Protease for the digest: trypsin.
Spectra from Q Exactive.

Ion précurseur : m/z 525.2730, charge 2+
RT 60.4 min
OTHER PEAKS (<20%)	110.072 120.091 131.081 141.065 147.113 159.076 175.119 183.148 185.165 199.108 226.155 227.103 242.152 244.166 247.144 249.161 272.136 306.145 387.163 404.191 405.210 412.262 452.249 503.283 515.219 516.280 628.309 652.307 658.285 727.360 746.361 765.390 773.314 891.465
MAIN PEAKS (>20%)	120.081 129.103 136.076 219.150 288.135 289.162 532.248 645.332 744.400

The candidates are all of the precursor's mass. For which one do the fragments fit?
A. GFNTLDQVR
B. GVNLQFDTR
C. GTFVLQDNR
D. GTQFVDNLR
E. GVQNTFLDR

C, peptide GTFVLQDNR. The counts of b and y ions that match are 1 for A, 1 for B, 10 for C, 3 for D and 2 for E.

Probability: 0.99
Matched peaks: imm F (120.081), a2 (131.081), b2-H2O (141.065), b2 (159.076), y1 (175.119), internal-FV-CO (219.150), internal-LQ (242.152), internal-FV (247.144), y2-NH3 (272.136), b3-H2O (288.135), y2 (289.162), b3 (306.145), y3-NH3 (387.163), y3 (404.191), b4 (405.210), y4-NH3 (515.219), y4 (532.248), y5-NH3 (628.309), y5 (645.332), y6 (744.400), y7 (891.465)